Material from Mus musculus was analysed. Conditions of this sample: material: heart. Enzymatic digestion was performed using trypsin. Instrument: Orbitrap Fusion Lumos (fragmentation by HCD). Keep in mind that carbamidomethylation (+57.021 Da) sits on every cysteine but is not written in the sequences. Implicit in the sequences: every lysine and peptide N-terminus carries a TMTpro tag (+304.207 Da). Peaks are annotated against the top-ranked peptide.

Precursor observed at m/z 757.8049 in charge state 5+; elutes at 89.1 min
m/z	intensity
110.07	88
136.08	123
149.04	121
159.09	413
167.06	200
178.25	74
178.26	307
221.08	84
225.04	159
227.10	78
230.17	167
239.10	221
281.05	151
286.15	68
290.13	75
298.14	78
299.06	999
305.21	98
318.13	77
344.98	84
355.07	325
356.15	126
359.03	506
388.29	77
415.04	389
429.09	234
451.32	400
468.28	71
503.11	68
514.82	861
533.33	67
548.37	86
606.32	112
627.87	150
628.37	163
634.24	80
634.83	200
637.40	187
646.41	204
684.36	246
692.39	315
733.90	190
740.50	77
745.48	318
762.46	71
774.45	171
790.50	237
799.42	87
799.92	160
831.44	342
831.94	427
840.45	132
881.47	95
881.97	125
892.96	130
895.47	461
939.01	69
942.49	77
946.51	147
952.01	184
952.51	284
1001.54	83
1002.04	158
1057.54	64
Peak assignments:
immonium H: 110.07
immonium Y: 136.08
immonium W: 159.09
intact tag: 305.21
internal PEE: 356.15
y1+: 451.32
b1+: 468.28
b3++: 514.82
y7++: 606.32
b5++: 627.87
b5++ M+1: 628.37
internal PEEYD: 634.24
y8++: 634.83
y2+: 637.40
y9++: 684.36
b6++: 692.39
y10++: 733.90
y11++: 799.42
y11++ M+1: 799.92
b8++: 831.44
b8++ M+1: 831.94
b9++: 895.47
y5+: 946.51
b10++: 952.01
b10++ M+1: 952.51
b11++: 1001.54
b11++ M+1: 1002.04
y6-NH3+: 1057.54
Proposed sequence: YQKPEEYDQLVWMVVGHQGDHWK
Conf.: confident, 99%
Modifications: only the fixed ones
Chemical formula: C156[13C]21H261N37[15N]6O46S
Calculated mass: 3783.9653 Da
Precursor mass error: +6.0 ppm
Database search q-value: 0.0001
Taxon: Mus musculus
Observed mass: 3783.988 Da
Residues whose order the peaks leave open: Q2-K3, P4-E5, Y7-D8, H17-Q18, G19-H21